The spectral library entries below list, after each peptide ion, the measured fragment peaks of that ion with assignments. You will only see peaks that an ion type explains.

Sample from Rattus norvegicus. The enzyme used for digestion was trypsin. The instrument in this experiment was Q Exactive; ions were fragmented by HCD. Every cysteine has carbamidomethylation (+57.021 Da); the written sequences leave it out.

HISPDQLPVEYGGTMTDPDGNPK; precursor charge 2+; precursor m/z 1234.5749
147.113 5 y1
213.088 3 internal PD
223.155 44 a2
226.156 7 y2-H2O
244.165 42 y2
251.151 46 b2
320.174 6 b3-H2O
338.181 22 b3
341.144 4 internal PDQ
358.209 4 y3
384.151 7 internal PDGN
415.229 30 y4
428.176 6 internal SPDQ
550.259 15 b5
610.282 6 y6-NH3
627.309 100 y6
660.313 7 b6-H2O
678.320 16 b6
742.336 5 y7
763.409 13 a7
773.389 5 b7-H2O
791.405 50 b7
843.393 8 y8
987.519 7 b9
1116.562 12 b10
1189.513 13 y12
1279.625 10 b11
1336.640 5 b12
1337.638 5 b12 M+1
1352.590 8 y13
1481.593 7 y14
1625.762 5 b15
1677.741 60 y16
1841.838 36 b17
1918.860 4 y18
2053.887 6 b19
2130.932 12 y20
2217.984 11 y21
2224.966 8 b21
How sure: high

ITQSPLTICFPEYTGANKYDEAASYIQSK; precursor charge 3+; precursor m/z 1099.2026
183.150 31 internal PL-CO
187.145 64 a2
188.104 25 internal QS-CO
197.129 67 b2-H2O
198.088 44 internal QS-H2O
211.144 32 internal PL
215.139 73 b2
216.098 86 internal QS
230.114 61 internal TQ
234.145 33 y2
294.180 56 internal PLT-H2O
299.136 28 internal TQS-H2O
312.191 66 internal PLT
317.145 56 internal TQS
325.186 100 b3-H2O
343.199 41 b3
344.194 45 y3-H2O
345.176 30 y3-NH3
362.204 72 y3
375.168 23 internal TIC
412.220 36 b4-H2O
425.274 24 internal PLTI
430.228 91 b4
475.288 55 y4
492.244 25 internal SYIQ
510.263 29 b5-NH3
622.355 19 b6-H2O
638.352 25 y5
723.402 30 b7-H2O
725.381 50 y6
732.374 27 internal PLTICF
796.421 34 y7
867.452 30 y8
996.492 37 y9
1067.998 61 y19^2+
1111.519 42 y10
1141.521 33 y20^2+
1221.559 78 y21^2+
1274.586 53 y11
1278.085 23 y22^2+
1328.610 38 y23^2+
1433.677 85 y25^2+
1477.222 21 y26^2+
1516.714 27 y13
1644.781 49 y15
1745.835 39 y16
2134.986 80 y19
How sure: high

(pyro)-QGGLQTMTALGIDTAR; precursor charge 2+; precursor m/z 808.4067
175.120 27 y1
228.134 9 internal GGL
242.150 100 internal ALG
284.196 9 internal LGI
339.166 10 b4
347.203 12 y3
355.235 36 internal ALGI
462.231 11 y4
467.223 15 b5
550.261 25 b6-H2O
568.270 21 b6
632.335 26 y6
745.419 14 y7
816.455 18 y8
917.503 35 y9
1048.539 23 y10
1149.598 24 y11
1259.647 16 y12-H2O
How sure: high